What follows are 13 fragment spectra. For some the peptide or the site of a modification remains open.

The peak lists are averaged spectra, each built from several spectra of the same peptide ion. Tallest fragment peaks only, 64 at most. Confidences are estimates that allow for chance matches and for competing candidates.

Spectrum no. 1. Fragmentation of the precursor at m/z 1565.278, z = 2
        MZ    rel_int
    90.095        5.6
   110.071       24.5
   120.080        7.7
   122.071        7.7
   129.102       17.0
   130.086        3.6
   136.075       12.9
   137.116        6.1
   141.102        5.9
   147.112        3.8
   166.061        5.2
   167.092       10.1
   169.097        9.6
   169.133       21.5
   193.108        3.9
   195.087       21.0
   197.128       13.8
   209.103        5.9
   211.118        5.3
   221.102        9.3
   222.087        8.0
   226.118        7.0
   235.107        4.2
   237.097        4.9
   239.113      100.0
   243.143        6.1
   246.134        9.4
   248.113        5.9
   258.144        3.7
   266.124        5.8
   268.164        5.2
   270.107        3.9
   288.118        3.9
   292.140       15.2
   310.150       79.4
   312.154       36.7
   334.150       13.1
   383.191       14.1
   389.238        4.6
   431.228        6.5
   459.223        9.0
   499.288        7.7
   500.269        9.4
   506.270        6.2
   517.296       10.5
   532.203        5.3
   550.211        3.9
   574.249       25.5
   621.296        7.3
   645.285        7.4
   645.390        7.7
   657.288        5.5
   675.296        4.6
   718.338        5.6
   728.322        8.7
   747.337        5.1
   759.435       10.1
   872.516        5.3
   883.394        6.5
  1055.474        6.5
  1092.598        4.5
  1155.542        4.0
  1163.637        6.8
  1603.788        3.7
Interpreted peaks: Imm-H at 110.071, Imm-F at 120.080, y1-H2O at 129.102, y1-NH3 at 130.086, Imm-Y at 136.075, internal AP-CO at 141.102, y1 at 147.112, internal AP at 169.097, internal PV-CO at 169.133, internal PV at 197.128, internal HA at 209.103, a2 at 211.118, b2-H2O at 221.102, b2 at 239.113, internal NK at 243.143, y2-H2O at 258.144, internal APV at 268.164, internal DTA-H2O at 270.107, internal DTA at 288.118, b3-H2O at 292.140, b3 at 310.150, internal PVD at 312.154, internal APVD at 383.191, y3 at 389.238, internal PVDF at 459.223, y4-H2O at 499.288, y4-NH3 at 500.269, b5 at 506.270, y4 at 517.296, internal PVDFD at 574.249, b6 at 621.296, y5 at 645.390, internal PVDFDT at 675.296, y6 at 759.435, y7 at 872.516, b8 at 883.394, b10 at 1055.474, y9 at 1092.598, y10 at 1163.637, y14 at 1603.788
Peptide: THAPVDFDTAVASTITSHDAGYINKQLEK
Confidence: 0.99

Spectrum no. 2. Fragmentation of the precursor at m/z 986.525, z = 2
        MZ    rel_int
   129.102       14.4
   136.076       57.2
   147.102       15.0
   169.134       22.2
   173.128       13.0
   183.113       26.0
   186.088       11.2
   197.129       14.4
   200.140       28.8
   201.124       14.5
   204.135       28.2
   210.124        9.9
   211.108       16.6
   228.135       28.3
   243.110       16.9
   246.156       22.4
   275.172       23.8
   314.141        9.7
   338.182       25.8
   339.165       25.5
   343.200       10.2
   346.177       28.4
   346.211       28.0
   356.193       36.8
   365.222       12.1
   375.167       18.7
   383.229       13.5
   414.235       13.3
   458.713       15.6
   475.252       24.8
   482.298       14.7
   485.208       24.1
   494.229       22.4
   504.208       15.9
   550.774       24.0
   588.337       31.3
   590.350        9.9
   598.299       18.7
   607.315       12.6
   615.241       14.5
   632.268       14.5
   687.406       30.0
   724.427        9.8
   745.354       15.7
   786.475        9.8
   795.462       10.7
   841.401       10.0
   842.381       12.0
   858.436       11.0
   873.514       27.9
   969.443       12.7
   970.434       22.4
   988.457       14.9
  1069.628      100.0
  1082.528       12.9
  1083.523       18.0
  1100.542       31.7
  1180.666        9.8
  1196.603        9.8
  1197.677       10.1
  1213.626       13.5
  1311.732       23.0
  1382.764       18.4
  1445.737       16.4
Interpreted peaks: b2-H2O at 197.129, y2 at 246.156, b3 at 343.200, b4 at 414.235, y13 at 1445.737
Peptide: TLQAIEDAN(+0.98)VVMLVIDAR
Confidence: 0.60

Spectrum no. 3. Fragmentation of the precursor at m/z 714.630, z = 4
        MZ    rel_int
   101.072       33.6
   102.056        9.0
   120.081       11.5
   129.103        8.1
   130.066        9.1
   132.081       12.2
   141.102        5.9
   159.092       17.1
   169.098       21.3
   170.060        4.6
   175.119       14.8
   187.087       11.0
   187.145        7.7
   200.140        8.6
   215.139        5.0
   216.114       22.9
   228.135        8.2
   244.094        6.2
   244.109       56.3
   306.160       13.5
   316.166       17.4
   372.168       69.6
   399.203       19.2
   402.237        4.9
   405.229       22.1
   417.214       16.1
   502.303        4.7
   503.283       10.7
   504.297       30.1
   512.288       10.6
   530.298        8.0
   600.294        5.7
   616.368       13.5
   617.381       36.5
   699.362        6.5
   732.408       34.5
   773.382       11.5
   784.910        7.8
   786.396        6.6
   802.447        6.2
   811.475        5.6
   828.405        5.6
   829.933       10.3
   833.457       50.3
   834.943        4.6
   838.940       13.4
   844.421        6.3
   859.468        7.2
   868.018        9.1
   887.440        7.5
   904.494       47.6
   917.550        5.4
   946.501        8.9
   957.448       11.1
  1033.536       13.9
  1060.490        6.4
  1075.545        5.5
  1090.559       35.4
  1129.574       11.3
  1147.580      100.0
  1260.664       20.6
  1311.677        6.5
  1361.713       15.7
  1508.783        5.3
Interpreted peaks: Imm-E at 102.056, y1-H2O at 129.103, Imm-W at 159.092, y4 at 402.237, y5 at 503.283, b6 at 600.294, y6 at 616.368, b7 at 699.362, b15^2 at 784.910, y7 at 802.447, b8 at 828.405, y8 at 859.468, y9 at 946.501, b9 at 957.448, y10 at 1075.545, b13 at 1311.677
Peptide: SRPAMGVEELAAVKEVLESGWITTGPK
Confidence: 0.90

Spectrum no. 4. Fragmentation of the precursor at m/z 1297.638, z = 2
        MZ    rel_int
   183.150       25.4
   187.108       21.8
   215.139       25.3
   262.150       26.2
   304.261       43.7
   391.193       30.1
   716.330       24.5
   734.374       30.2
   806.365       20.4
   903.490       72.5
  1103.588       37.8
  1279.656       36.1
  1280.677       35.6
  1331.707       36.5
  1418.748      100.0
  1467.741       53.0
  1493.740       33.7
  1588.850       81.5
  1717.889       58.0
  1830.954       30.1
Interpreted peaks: b2 at 215.139, y2 at 262.150, y3 at 391.193, y8 at 903.490, y12 at 1331.707, y13 at 1418.748, y15 at 1588.850, y16 at 1717.889, y17 at 1830.954
Peptide: TLEEC(+57.02)MLEGLSDLTVATNLIESR
Confidence: 0.90

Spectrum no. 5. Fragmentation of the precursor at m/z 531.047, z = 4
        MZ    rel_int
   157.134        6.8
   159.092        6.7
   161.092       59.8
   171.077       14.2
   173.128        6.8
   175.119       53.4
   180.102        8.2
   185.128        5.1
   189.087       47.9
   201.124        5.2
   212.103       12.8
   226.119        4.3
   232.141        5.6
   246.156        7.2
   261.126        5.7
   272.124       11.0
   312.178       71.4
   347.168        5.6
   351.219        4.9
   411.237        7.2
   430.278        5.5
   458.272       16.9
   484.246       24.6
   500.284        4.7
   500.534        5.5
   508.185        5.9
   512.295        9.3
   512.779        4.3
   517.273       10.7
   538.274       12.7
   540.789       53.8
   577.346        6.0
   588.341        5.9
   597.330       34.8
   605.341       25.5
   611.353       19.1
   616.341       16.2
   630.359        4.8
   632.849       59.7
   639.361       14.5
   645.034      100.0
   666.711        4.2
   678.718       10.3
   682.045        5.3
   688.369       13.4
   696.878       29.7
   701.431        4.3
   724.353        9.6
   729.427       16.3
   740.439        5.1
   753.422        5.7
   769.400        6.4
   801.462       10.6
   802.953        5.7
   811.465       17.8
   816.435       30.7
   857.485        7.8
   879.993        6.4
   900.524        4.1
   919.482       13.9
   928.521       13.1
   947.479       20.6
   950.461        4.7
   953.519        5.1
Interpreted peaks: internal AL-CO at 157.134, Imm-W at 159.092, a2 at 161.092, b2-H2O at 171.077, internal LS-CO at 173.128, y1 at 175.119, internal AL at 185.128, b2 at 189.087, internal LS at 201.124, y4-NH3^2 at 261.126, b3-H2O at 272.124, y2 at 312.178, y7^2 at 484.246, b10-H2O^2 at 512.295, b5 at 517.273, y4 at 538.274, y8^2 at 540.789, a6 at 588.341, y9^2 at 597.330, y15^3 at 611.353, b6 at 616.341, y10^2 at 632.849, y16^3 at 645.034, y17^3 at 678.718, y11-NH3^2 at 688.369, y11^2 at 696.878, a7 at 701.431, y5 at 724.353, b7 at 729.427, y12^2 at 753.422, y13^2 at 802.953, b8 at 857.485, a9 at 900.524, b9 at 928.521, y7-NH3 at 950.461
Peptide: STTARVLQALLSRWPEHR
Confidence: 0.99

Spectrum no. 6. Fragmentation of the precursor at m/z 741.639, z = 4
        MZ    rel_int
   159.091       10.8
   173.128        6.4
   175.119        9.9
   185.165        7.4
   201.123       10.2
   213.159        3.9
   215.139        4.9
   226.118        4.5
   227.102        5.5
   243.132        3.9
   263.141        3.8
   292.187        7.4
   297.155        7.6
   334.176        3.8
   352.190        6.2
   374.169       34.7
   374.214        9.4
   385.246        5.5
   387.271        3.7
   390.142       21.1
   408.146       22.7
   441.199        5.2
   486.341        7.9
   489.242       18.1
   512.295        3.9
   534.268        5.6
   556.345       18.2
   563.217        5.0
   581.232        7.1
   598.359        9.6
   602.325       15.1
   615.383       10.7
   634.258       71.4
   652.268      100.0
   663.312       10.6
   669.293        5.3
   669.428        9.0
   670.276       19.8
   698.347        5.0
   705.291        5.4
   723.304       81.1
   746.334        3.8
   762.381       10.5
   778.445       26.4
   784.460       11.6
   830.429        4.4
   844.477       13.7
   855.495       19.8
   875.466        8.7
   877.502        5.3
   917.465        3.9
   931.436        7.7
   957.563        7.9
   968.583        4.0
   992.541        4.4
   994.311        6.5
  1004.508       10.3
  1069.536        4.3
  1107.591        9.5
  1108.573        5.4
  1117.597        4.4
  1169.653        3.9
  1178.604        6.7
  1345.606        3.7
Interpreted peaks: Imm-W at 159.091, y5 at 556.345, b6 at 598.359, y6 at 669.428, y7 at 784.460, y8 at 855.495, y9 at 968.583, y11 at 1169.653
Peptide: TGKPITPEAEN(+0.98)AADWVLNSLADLPQAIK
Confidence: 0.60
Lower-ranked matches: TGKPITPEAENAADWVLN(+0.98)SLADLPQAIK (prob. 0.30)
These differ only in where the modification sits.

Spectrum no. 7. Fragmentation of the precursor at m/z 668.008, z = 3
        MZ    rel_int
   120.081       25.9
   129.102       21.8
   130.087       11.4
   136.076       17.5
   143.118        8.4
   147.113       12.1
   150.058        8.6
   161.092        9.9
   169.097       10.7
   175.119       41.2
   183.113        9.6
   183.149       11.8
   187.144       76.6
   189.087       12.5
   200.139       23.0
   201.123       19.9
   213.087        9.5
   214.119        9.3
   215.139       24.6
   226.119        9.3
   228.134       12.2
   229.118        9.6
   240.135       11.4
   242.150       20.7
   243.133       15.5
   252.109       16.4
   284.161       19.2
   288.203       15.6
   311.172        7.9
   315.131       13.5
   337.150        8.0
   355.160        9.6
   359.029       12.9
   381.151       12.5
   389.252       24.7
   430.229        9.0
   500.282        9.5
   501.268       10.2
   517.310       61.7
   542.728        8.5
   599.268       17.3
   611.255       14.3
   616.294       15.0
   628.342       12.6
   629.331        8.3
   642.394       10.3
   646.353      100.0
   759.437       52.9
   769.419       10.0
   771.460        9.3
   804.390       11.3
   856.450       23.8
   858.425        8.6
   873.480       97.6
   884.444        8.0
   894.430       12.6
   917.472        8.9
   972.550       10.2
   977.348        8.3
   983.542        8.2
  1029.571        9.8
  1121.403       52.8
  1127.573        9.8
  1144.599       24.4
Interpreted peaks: a2 at 161.092, y1 at 175.119, internal SL-H2O at 183.113, internal TI-CO at 187.144, b2 at 189.087, internal NL-CO at 200.139, internal SL at 201.123, internal VN at 214.119, internal TI at 215.139, internal NL at 228.134, internal DL at 229.118, internal LQ at 242.150, internal LE at 243.133, b3-H2O at 284.161, y2 at 288.203, internal QAD at 315.131, y3 at 389.252, b4 at 430.229, y4-NH3 at 500.282, b5 at 501.268, y4 at 517.310, b6-NH3 at 599.268, b6 at 616.294, y5-H2O at 628.342, y5-NH3 at 629.331, y5 at 646.353, y6 at 759.437, y7-NH3 at 856.450, b8 at 858.425, y7 at 873.480, y8 at 972.550, y9 at 1029.571, y10-NH3 at 1127.573, y10 at 1144.599
Peptide: TSLQADLEN(+0.98)GVNLEQTIR
Confidence: 0.99

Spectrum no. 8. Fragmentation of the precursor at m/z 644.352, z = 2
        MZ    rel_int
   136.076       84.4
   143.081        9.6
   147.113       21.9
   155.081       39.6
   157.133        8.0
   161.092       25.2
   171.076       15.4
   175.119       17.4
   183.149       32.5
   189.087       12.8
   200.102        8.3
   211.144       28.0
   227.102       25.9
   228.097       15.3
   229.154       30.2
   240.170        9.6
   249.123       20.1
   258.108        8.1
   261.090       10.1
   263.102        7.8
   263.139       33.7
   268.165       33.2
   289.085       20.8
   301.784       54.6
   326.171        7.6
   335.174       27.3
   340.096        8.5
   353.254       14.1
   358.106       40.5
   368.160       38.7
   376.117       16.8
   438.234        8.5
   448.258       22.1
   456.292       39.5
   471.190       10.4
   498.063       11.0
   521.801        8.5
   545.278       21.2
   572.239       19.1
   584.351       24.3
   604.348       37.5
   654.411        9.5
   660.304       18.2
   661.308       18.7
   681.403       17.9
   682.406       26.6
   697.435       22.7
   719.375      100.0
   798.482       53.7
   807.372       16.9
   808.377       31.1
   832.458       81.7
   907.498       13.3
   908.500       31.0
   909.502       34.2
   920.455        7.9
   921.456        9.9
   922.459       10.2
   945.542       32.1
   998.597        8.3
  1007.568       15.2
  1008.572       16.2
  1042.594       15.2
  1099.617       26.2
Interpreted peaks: y1 at 147.113, a2 at 161.092, b2-H2O at 171.076, b2 at 189.087, b3-H2O at 228.097, internal GPL at 268.165, y3 at 335.174, b5-H2O at 438.234, y4 at 448.258, y10^2 at 521.801, y6 at 604.348, y7 at 719.375, y8 at 832.458, y9 at 945.542, y10 at 1042.594, y11 at 1099.617
Peptide: TSGPLIDGVLGMK
Confidence: 0.99

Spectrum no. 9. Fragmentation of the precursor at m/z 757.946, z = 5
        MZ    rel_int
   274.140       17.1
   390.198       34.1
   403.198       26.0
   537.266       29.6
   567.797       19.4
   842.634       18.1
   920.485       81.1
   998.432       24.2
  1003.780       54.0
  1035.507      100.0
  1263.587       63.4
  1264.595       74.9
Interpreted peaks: b3 at 274.140, y4 at 390.198, b4-H2O at 403.198, y5 at 537.266, y9 at 920.485, y28^3 at 1003.780, y10 at 1035.507
Peptide: TATFMPKPMFGDNGSGMHC(+57.02)HMSLSKN(+0.98)GVNLFAGDK
Confidence: 0.55

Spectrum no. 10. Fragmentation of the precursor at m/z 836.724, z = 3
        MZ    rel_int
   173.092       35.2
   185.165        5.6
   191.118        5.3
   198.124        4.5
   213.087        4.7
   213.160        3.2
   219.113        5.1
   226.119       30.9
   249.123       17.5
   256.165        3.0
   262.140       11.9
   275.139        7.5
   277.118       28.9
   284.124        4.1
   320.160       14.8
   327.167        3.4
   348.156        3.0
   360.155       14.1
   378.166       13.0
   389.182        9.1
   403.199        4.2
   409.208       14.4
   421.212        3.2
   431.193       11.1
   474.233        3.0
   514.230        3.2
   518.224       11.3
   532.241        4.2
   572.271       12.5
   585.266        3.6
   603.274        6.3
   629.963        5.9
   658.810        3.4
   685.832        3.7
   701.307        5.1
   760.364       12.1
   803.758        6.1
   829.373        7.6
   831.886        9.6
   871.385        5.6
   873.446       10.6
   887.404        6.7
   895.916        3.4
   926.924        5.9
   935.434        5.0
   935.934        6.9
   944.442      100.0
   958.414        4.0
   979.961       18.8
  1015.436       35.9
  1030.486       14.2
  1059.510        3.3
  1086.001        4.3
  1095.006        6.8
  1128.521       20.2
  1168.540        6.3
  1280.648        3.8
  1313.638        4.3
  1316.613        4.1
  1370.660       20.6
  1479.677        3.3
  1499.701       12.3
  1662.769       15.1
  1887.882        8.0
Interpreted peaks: b2 at 173.092, internal AF-CO at 191.118, internal PQ-CO at 198.124, internal AF at 219.113, internal PQ at 226.119, internal FE-CO at 249.123, internal FE at 277.118, b3 at 320.160, internal AFE at 348.156, internal FET-H2O at 360.155, internal FET at 378.166, internal PQY at 389.182, b4-H2O at 431.193, internal PQYE at 518.224, b5-H2O at 532.241, b6-H2O at 603.274, y12^2 at 685.832, b8-NH3 at 829.373, y14^2 at 831.886, y15-NH3^2 at 887.404, y15^2 at 895.916, y16-H2O^2 at 935.434, y16-NH3^2 at 935.934, y16^2 at 944.442, y17^2 at 979.961, y8 at 1015.436, y18^2 at 1030.486, y19-H2O^2 at 1086.001, y19^2 at 1095.006, y20^2 at 1168.540, y11 at 1313.638, y12 at 1370.660, y13 at 1499.701, y14 at 1662.769, y16 at 1887.882
Peptide: TAFETAPQYEGKIGEQEYFDKG
Confidence: 0.98

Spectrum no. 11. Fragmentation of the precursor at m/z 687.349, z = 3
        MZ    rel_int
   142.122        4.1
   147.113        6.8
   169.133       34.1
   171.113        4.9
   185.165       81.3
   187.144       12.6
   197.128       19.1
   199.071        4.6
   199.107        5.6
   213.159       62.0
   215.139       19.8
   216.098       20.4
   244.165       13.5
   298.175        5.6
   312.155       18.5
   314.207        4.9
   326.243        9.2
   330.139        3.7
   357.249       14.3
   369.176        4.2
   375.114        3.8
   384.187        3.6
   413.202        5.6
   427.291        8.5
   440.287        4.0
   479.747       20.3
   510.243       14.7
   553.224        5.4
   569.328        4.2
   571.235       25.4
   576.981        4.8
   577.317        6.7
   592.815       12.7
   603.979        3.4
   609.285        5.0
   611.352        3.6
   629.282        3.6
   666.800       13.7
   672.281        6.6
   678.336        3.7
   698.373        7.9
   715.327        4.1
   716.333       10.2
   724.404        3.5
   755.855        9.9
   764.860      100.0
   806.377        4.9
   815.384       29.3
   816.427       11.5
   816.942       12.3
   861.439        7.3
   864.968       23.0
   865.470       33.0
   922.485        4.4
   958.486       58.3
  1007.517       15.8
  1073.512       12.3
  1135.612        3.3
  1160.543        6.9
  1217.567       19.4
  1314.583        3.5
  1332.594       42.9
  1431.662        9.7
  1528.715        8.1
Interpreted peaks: y1 at 147.113, b2-H2O at 199.071, y3 at 357.249, y16^3 at 576.981, y16^3 M+1 at 577.317, y6 at 724.404, y16^2 at 864.968, y16^2 M+1 at 865.470, y17^2 at 922.485, y9 at 1007.517, y10 at 1135.612
Peptide: TN(+0.98)N(+0.98)PPSAQIKPGEYGFPLK
Confidence: 0.90

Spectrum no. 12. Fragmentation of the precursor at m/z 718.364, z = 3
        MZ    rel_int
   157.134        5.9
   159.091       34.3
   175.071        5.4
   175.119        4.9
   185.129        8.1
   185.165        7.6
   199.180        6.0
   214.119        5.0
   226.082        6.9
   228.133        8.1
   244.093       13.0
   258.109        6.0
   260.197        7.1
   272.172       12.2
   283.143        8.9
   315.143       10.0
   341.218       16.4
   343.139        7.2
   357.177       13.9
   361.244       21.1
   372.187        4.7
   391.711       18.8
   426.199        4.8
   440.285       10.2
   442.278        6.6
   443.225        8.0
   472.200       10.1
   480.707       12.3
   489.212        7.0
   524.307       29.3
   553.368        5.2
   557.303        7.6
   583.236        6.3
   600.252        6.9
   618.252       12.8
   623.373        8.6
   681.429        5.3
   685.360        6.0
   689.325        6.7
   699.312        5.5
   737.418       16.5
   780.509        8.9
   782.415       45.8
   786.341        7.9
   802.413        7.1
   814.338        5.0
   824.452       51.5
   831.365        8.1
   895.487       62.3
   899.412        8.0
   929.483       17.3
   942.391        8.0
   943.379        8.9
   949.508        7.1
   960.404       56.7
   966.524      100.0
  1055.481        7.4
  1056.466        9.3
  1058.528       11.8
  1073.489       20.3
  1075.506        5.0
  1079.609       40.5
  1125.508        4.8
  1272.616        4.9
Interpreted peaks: internal IA-CO at 157.134, Imm-W at 159.091, b2 at 175.071, internal IA at 185.129, internal NV at 214.119, internal QE at 258.109, y2 at 260.197, internal WQ at 315.143, b3-H2O at 343.139, internal QEV at 357.177, y3 at 361.244, internal ASNV at 372.187, internal QEVN(+0.98) at 472.200, b4 at 489.212, y4 at 524.307, b5 at 618.252, y5 at 623.373, b6-H2O at 699.312, y6 at 737.418, b7-H2O at 814.338, y7 at 824.452, y8 at 895.487, b8-H2O at 943.379, y9 at 966.524, b9-H2O at 1056.466, y10 at 1079.609
Peptide: SSWQEVN(+0.98)ELIAASNVYTIK
Confidence: 0.99

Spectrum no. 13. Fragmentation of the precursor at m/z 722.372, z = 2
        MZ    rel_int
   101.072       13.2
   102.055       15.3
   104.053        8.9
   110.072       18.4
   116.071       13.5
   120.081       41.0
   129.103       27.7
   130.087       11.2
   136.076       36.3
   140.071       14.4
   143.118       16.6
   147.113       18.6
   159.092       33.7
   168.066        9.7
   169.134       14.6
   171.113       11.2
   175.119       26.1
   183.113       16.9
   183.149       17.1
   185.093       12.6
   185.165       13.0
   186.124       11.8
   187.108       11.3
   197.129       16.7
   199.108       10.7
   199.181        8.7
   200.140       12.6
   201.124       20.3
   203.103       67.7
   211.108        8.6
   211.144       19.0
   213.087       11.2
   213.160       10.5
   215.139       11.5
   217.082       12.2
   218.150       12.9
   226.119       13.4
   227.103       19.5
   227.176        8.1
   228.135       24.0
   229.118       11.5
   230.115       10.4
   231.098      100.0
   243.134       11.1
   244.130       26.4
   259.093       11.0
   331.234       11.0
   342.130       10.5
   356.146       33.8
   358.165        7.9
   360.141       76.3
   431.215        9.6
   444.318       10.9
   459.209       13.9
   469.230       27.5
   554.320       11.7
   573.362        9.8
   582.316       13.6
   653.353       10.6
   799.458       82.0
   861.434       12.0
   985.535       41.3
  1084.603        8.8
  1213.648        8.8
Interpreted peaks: Imm-E at 102.055, y1-H2O at 129.103, y1-NH3 at 130.087, y1 at 147.113, Imm-W at 159.092, internal PE-CO at 199.108, internal LL-CO at 199.181, y2-H2O at 200.140, y2-NH3 at 201.124, a2 at 203.103, internal EV-H2O at 211.108, b2-H2O at 213.087, internal EL-CO at 215.139, y2 at 218.150, internal PE at 227.103, internal LL at 227.176, internal EV at 229.118, b2 at 231.098, internal EL at 243.134, internal EE at 259.093, y3 at 331.234, b3-H2O at 342.130, internal PEE at 356.146, internal EEV at 358.165, b3 at 360.141, a4 at 431.215, y4 at 444.318, b4 at 459.209, internal PEEL at 469.230, y5 at 573.362, internal PEELL at 582.316, internal PEELLA at 653.353, y7 at 799.458, y8 at 985.535, y9 at 1084.603, y10 at 1213.648
Peptide: TEEVWPEELLAK
Confidence: 0.99

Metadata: Sample organism: Escherichia coli. Fragmentation by HCD.